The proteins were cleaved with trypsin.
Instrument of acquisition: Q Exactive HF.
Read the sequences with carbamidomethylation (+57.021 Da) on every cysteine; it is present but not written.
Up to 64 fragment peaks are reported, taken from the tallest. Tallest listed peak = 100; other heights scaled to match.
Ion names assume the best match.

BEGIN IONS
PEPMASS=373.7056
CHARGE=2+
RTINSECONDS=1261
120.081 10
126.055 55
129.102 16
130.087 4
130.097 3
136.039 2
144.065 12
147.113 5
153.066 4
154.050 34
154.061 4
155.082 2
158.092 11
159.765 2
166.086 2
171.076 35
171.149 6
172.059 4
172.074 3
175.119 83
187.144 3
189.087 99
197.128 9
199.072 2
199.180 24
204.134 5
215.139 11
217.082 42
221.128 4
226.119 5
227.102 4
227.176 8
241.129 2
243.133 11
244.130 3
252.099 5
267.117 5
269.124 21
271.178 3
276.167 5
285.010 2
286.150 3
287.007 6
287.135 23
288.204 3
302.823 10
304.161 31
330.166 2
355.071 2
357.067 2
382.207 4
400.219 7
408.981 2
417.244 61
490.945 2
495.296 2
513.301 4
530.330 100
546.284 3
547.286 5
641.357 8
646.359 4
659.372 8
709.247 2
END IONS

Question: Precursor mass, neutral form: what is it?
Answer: 745.397 Da, where the mass equals 2 times (m/z − 1.00728).

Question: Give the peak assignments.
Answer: 147.113 y1, 417.244 y4, 530.330 y5, 659.372 y6, 217.082 b2, 330.166 b3, 129.102 y1-18, 130.087 y1-17, 400.219 y4-17, 513.301 y5-17, 641.357 y6-18, 199.072 b2-18, 189.087 a2

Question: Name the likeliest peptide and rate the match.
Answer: SEIGNVK
Confidence: highly likely
Next best: none in contention

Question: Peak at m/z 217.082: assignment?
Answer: That peak, m/z 217.082, is b2: the first 2 residues (SE), charge 1+.

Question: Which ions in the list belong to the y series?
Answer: y1, y4, y5 and y6.

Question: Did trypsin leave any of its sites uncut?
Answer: None were missed.